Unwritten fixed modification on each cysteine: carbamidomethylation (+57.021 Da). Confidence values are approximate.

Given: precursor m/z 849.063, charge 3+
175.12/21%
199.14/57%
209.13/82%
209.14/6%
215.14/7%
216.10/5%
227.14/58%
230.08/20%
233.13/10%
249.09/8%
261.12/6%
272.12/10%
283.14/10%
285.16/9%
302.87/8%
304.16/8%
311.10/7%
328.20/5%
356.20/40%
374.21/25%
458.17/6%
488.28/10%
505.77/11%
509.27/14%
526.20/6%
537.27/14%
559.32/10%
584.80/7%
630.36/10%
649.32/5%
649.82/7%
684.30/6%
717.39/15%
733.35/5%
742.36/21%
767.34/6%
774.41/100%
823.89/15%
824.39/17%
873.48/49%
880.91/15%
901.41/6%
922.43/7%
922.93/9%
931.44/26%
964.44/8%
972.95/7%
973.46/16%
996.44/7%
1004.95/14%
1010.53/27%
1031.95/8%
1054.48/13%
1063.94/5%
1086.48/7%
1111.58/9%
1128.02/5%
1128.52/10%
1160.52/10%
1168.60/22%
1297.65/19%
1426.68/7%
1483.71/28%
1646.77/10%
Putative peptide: [Delta:H(2)C(2)]-ISFYM[Oxidation]TNYGEEGTHVGSAAALER
Confidence: 85%
Modifications: an acetaldehyde adduct on the N-terminus and oxidation on M5
Cleavages seen: 21 of 22
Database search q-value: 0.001
Protein match: 2-oxoisovalerate dehydrogenase subunit alpha, mitochondrial (Bckdha, P50136)
Location: 125-147
Protein's organism: Mus musculus
Stretches of unproven order: I1-S2
Peak assignments: [(175.12, "y1"), (199.14, "a2"), (209.13, "y3++"), (216.10, "int TN"), (227.14, "b2"), (249.09, "int M[Oxidation]T"), (304.16, "y2"), (311.10, "int YM[Oxidation]"), (356.20, "b3-H2O"), (374.21, "b3"), (458.17, "int FYM[Oxidation]"), (488.28, "y4"), (505.77, "y10++"), (509.27, "a4"), (526.20, "int YM[Oxidation]TN"), (537.27, "b4"), (559.32, "y5"), (584.80, "y12++"), (630.36, "y6"), (649.32, "y13++"), (649.82, "y13++ iso1"), (684.30, "b5"), (717.39, "y7"), (733.35, "y15-H2O++"), (742.36, "y15++"), (767.34, "b6-H2O"), (774.41, "y8"), (823.89, "y16++"), (824.39, "y16++ iso1"), (873.48, "y9"), (880.91, "y17++"), (922.43, "y18-H2O++"), (922.93, "y18-NH3++"), (931.44, "y18++"), (972.95, "y19-CH4SO++"), (973.46, "y19-CH4SO++ iso1"), (996.44, "y19-NH3++"), (1004.95, "y19++"), (1010.53, "y10"), (1054.48, "y20-CH4SO++"), (1086.48, "y20++"), (1111.58, "y11"), (1168.60, "y12"), (1297.65, "y13"), (1426.68, "y14"), (1483.71, "y15"), (1646.77, "y16")]

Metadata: The specimen is from Mus musculus. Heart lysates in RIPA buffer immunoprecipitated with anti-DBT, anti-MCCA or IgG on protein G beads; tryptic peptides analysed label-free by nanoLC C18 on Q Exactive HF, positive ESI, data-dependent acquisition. Recorded for this sample: genotype: wild type; treatment: anti-DBT antibody pull-down. The protein sample was treated with trypsin for digestion. How were the ions fragmented? By HCD.